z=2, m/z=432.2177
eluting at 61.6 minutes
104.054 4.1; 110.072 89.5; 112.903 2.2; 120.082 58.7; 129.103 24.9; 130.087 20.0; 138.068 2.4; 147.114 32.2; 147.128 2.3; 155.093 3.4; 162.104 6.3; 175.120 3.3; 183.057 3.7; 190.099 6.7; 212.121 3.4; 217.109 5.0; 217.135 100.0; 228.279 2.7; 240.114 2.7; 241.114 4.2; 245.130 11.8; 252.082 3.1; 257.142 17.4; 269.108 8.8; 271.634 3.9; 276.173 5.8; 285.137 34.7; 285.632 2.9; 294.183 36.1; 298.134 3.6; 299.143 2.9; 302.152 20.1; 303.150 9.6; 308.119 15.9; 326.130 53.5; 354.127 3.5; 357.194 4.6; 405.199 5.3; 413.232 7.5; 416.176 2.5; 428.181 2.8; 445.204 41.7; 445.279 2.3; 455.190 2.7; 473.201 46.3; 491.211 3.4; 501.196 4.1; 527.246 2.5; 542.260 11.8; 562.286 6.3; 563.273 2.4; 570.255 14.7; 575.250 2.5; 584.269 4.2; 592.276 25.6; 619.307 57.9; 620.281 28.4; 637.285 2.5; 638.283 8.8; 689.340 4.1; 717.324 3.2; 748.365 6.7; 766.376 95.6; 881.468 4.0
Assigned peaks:
immonium M 104.054
immonium H 110.072
immonium F 120.082
y1-H2O 129.103
y1-NH3 130.087
y1 147.114
a2 217.135
internal MH-CO 241.114
b2 245.130
internal HF-CO 257.142
internal MH 269.108
y2-H2O 276.173
internal HF 285.137
b5(2+) 285.632
y2 294.183
b3 302.152
internal GMH 326.130
y3-H2O 413.232
internal MHF 416.176
internal FGMH 473.201
a5 542.260
y4 562.286
b5 570.255
y5 619.307
b6 717.324
y6 766.376
Potential peptides: {"PFGMHFK": "95%"}
Chemical formula: C42H58N10O8S
Calculated monoisotopic mass: 862.4160 Da
Explained intensity: 76%
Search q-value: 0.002
Peptide ends: one end was not made by the enzyme

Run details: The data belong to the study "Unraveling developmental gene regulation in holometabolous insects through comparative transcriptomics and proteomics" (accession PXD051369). The sample analysed here came from Bombyx mori. Sample conditions: material: whole animal; time: egg, freshly laid (white); stage: egg. enzyme=trypsin. Run on Orbitrap Exploris 480, fragmented with HCD.